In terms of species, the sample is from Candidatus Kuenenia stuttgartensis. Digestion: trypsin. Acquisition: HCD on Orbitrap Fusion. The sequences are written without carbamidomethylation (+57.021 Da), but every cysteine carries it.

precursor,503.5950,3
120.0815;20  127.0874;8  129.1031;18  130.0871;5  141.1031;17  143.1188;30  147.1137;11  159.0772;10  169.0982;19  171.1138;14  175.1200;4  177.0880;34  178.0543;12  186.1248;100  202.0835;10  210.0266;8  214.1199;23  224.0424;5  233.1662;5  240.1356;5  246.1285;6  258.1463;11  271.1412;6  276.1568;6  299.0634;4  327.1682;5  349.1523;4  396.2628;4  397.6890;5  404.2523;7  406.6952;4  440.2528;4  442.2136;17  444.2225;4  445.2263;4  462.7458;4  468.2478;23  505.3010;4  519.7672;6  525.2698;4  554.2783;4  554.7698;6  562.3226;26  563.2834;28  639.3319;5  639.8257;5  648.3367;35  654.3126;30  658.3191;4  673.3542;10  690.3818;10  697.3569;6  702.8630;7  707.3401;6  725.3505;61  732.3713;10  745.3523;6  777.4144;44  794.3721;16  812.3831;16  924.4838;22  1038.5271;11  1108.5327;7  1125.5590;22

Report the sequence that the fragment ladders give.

For precursor m/z 503.5950 and charge 3+: neutral mass 1507.763 Da.

y fragments, read from the C-terminus, starting with one water and one proton (19.018):
y1 147.1137: +128.0959 = K
y2 276.1568: +129.0431 = E
y3 404.2523: +128.0955 = K
y4 505.3010: +101.0487 = T
y5 562.3226: +57.0216 = G
y6 690.3818: +128.0592 = Q
y7 777.4144: +87.0326 = S
y8 924.4838: +147.0694 = F
y9 1038.5271: +114.0433 = N
y10 1125.5590: +87.0319 = S
Remaining mass between the last y ion and MH+: 383.21 = a gap of unknown composition

b series, N-terminal residue first, counted from a proton (1.007):
b2 214.1199: +213.1126 = maybe G + R, or N + V; order not shown
b3 271.1412: +57.0213 = G
b? 732.3713: +461.2301 = a gap of unknown composition

The complement of y 1125.5590 lies 113.08 from b 271.1412: L/I

Combined: [gap 213.1126]GLSNFSQGTKEK. These steps give only the mass of each gap. Each L may be isoleucine.

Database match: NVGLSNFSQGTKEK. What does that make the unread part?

- NV: calculated 213.111, observed 213.1126
Its calculated mass is 1507.763 Da, and the precursor gives 1507.763.

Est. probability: 99%
Matched peaks: 120.0815 F immonium; 129.1031 y1-18; 130.0871 y1-17; 143.1188 internal-GL-28; 147.1137 y1; 159.0772 internal-GT; 171.1138 internal-GL; 186.1248 a2; 202.0835 internal-SN; 214.1199 b2; 258.1463 y2-18; 271.1412 b3; 276.1568 y2; 349.1523 internal-SNF; 404.2523 y3; 462.7458 y8^2; 505.3010 y4; 519.7672 y9^2; 554.2783 y10-18^2; 554.7698 y10-17^2; 562.3226 y5; 563.2834 y10^2; 639.3319 y12-18^2; 639.8257 y12-17^2; 648.3367 y12^2; 673.3542 y6-17; 690.3818 y6; 732.3713 b7; 777.4144 y7; 924.4838 y8; 1038.5271 y9; 1108.5327 y10-17; 1125.5590 y10